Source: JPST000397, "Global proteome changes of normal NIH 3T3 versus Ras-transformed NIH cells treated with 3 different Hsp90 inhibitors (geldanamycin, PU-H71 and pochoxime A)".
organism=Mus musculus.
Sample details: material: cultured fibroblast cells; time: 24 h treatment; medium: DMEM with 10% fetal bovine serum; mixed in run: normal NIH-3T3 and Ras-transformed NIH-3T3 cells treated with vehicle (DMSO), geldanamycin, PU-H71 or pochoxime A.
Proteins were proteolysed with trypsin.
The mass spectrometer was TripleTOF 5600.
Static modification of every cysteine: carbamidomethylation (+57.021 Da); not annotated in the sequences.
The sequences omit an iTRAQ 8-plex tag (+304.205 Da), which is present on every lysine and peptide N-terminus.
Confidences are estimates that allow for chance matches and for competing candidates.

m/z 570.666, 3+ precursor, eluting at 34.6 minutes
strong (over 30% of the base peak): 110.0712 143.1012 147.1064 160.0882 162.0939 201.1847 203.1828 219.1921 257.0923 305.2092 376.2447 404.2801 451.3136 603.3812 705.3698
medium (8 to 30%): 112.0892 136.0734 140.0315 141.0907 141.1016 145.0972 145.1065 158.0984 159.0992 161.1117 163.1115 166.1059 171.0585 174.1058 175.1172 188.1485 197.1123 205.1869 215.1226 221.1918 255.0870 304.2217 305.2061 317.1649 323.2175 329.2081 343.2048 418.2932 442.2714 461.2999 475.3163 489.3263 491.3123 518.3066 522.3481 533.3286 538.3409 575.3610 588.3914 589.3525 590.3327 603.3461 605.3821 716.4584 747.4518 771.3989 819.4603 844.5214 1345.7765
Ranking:
- AINLQMFHK	fairly high
Monoisotopic mass: 1708.9908 Da; Bond coverage: 6 of 8; Species: Mus musculus; Observed mass: 1708.976 Da; Order not shown by the fragments: M6-H8
Explained peaks: 110.0712 immonium H, 305.2092 tag ion, 376.2447 b(1), 451.3136 y(1), 489.3263 b(2), 603.3812 b(3), 716.4584 b(4), 844.5214 b(5)